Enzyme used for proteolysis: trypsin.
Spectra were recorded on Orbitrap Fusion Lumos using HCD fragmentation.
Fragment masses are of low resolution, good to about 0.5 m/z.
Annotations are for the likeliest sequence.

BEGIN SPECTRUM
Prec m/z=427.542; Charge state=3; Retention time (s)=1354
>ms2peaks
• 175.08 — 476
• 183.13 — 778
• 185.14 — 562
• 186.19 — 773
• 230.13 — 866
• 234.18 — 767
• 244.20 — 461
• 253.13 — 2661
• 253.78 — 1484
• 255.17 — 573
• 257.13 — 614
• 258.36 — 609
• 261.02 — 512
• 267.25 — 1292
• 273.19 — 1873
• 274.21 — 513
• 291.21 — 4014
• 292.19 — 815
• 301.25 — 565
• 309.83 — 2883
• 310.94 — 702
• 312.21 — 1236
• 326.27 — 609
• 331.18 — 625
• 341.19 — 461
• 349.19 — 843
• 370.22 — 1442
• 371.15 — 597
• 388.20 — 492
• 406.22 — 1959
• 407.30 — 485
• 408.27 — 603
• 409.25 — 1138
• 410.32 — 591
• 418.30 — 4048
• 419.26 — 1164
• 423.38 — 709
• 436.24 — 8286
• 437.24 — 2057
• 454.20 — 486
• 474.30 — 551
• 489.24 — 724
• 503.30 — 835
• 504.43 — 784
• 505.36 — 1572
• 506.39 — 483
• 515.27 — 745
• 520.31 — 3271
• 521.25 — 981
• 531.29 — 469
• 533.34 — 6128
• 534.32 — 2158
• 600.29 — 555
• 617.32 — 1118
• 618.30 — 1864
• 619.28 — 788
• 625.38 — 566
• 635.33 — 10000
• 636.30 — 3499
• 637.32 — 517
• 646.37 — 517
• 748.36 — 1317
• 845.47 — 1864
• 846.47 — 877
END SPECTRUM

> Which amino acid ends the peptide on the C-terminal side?
The residue is lysine (K).

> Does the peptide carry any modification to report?
Modifications to report: none.

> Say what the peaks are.
234.18: y_2
291.21: y_3
406.22: y_4
520.31: y_5
635.33: y_6
748.36: y_7
845.47: y_8
423.38: y_8(2+)
273.19: b_3
436.24: b_4
533.34: b_5
267.25: b_5(2+)
646.37: b_6
388.20: y_4-H2O
503.30: y_5-NH3
617.32: y_6-H2O
618.30: y_6-NH3
255.17: b_3-H2O
418.30: b_4-H2O
408.27: a_4
407.30: y_4 13C
437.24: b_4 13C
521.25: y_5 13C
534.32: b_5 13C
619.28: y_6-NH3 13C
636.30: y_6 13C
846.47: y_8 13C

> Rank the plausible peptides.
{"SGKYPIDNDGSK": "99%"}

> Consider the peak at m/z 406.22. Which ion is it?
m/z 406.22 is assigned as y_4, that is, the last 4 residues (DGSK), charge 1+.

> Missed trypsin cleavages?
Count: 1. Location: after K3.

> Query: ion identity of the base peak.
That peak, m/z 635.33, is y_6: the last 6 residues (DNDGSK), charge 1+.

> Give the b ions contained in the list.
b3, b4, b5 and b6.